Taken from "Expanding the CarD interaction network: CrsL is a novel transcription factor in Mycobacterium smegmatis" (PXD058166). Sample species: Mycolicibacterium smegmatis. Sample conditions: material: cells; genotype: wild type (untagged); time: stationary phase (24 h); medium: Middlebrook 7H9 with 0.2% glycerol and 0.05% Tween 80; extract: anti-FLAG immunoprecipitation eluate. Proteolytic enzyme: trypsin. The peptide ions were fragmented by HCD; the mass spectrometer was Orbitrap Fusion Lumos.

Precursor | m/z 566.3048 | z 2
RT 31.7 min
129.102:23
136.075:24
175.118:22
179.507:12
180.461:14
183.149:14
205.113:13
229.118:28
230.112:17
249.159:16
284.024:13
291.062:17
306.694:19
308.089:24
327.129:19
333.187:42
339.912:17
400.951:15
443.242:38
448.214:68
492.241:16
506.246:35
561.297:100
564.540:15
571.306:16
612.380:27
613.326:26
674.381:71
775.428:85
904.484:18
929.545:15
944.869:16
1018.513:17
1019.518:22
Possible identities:
1) IDQTLLDASR, probability 99%
Modifications: none
Calculated monoisotopic mass: 1130.5932 Da
Backbone bonds with an ion: 8 of 9
Order taken from the database: A8-S9
Ions assigned:
| m/z | ion |
|---|---|
| 175.118 | y1 |
| 229.118 | b2 |
| 230.112 | internal-QT |
| 333.187 | y3 |
| 443.242 | y8-H2O++ |
| 448.214 | y4 |
| 561.297 | y5 |
| 571.306 | b5 |
| 674.381 | y6 |
| 775.428 | y7 |
| 1018.513 | y9 |
| 1019.518 | y9 isotope |